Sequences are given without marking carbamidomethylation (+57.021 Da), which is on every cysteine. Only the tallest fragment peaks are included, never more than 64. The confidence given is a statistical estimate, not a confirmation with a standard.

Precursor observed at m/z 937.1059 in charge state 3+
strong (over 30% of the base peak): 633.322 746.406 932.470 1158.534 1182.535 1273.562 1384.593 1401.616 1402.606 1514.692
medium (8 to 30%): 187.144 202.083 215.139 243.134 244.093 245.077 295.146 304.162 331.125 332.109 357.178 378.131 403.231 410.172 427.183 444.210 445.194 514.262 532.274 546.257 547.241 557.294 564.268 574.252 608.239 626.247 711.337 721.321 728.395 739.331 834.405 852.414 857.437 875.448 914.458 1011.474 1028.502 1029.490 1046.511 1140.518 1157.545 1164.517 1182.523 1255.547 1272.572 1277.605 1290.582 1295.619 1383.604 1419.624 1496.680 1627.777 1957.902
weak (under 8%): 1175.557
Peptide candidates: unknown
Neutral mass: 2808.296 Da

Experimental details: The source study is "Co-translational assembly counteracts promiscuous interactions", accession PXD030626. The origin of the sample is Saccharomyces cerevisiae. Digestion protease: trypsin. Data acquired on Orbitrap Fusion Lumos. Charge deconvolution was applied to those fragments whose charge was readable.